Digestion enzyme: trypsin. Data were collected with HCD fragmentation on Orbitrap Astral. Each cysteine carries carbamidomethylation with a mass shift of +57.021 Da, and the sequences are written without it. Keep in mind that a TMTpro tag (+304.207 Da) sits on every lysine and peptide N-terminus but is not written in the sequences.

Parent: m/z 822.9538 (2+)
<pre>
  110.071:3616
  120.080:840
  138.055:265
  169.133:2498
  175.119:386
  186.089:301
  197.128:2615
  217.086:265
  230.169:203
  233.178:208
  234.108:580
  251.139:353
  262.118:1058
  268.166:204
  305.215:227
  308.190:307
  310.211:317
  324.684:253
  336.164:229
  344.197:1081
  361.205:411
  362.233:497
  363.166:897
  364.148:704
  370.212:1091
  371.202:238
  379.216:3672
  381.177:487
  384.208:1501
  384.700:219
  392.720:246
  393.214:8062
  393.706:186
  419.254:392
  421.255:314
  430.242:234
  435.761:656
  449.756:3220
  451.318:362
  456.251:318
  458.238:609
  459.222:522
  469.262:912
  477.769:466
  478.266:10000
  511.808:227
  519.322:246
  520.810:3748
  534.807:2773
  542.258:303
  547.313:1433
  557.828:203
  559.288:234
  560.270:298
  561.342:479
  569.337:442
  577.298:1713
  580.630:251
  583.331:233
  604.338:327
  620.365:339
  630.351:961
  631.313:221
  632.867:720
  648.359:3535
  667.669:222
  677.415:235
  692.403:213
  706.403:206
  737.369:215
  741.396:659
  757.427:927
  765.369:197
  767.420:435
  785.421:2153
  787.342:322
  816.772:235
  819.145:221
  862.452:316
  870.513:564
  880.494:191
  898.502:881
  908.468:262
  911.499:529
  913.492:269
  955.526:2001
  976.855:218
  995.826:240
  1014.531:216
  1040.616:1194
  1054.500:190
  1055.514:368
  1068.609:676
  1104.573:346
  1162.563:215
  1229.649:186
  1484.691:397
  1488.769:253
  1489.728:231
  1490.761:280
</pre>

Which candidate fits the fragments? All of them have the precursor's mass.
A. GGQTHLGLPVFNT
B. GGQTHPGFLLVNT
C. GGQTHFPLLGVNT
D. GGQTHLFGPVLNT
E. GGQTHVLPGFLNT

Pick A, GGQTHLGLPVFNT. The matched b and y ions number 17 for A, 7 for B, 7 for C, 9 for D and 7 for E.

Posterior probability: 99%
Assignments: [(234.108, "y2"), (381.177, "y3"), (577.298, "y5"), (362.233, "b1"), (419.254, "b2"), (547.313, "b3"), (648.359, "b4"), (785.421, "b5"), (898.502, "b6"), (449.756, "b6^2"), (955.526, "b7"), (478.266, "b7^2"), (1068.609, "b8"), (534.807, "b8^2"), (583.331, "b9^2"), (632.867, "b10^2"), (706.403, "b11^2"), (363.166, "y3-18"), (364.148, "y3-17"), (559.288, "y5-18"), (560.270, "y5-17"), (630.351, "b4-18"), (880.494, "b6-18"), (469.262, "b7-18^2"), (519.322, "a3"), (620.365, "a4"), (757.427, "a5"), (870.513, "a6"), (1040.616, "a8"), (169.133, "int PV-28"), (197.128, "int PV"), (262.118, "int FN"), (268.166, "int GLP"), (310.211, "int LPV"), (344.197, "int PVF"), (421.255, "int HLGL"), (458.238, "int PVFN"), (110.071, "H immonium"), (120.080, "F immonium"), (305.215, "whole tag")]